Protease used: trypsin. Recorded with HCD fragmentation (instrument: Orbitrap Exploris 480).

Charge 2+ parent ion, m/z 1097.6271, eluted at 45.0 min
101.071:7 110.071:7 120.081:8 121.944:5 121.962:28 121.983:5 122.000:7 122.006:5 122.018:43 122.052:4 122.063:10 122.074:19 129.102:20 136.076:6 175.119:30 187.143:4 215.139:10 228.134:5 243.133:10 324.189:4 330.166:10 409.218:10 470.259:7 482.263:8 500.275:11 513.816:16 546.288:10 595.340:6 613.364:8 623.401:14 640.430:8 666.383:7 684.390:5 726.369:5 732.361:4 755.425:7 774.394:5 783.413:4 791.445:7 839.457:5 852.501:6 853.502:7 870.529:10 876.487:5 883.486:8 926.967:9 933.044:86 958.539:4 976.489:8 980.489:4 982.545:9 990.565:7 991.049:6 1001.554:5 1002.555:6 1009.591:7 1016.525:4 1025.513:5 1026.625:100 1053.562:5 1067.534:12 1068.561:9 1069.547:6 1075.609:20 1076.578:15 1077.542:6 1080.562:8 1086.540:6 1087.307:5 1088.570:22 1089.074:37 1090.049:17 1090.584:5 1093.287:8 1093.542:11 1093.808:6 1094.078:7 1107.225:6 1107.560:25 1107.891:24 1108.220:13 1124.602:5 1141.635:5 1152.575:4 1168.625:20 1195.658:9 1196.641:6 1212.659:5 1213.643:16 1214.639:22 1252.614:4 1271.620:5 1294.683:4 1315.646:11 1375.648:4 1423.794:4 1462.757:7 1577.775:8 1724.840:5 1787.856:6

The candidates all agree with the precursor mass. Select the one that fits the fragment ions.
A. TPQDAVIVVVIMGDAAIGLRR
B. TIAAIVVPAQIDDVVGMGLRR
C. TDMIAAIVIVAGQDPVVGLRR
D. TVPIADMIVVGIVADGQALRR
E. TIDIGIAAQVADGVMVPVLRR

E (TIDIGIAAQVADGVMVPVLRR).

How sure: 99%
Annotation:
m/z 101.071: imm. Q
m/z 175.119: y(1)
m/z 187.143: a(2)
m/z 215.139: b(2)
m/z 330.166: b(3)
m/z 482.263: b(5)-H2O
m/z 500.275: b(5)
m/z 595.340: b(6)-H2O
m/z 613.364: b(6)
m/z 623.401: y(5)-NH3
m/z 640.430: y(5)
m/z 666.383: b(7)-H2O
m/z 684.390: b(7)
m/z 755.425: b(8)
m/z 791.445: y(15)²⁺
m/z 853.502: y(7)-NH3
m/z 870.529: y(7)
m/z 876.487: y(17)²⁺
m/z 883.486: b(9)
m/z 933.044: y(18)²⁺
m/z 982.545: b(10)
m/z 990.565: y(19)²⁺
m/z 1001.554: b(20)-H2O²⁺
m/z 1009.591: y(9)-NH3
m/z 1026.625: y(9)
m/z 1124.602: y(10)-NH3
m/z 1141.635: y(10)
m/z 1168.625: b(12)
m/z 1195.658: y(11)-NH3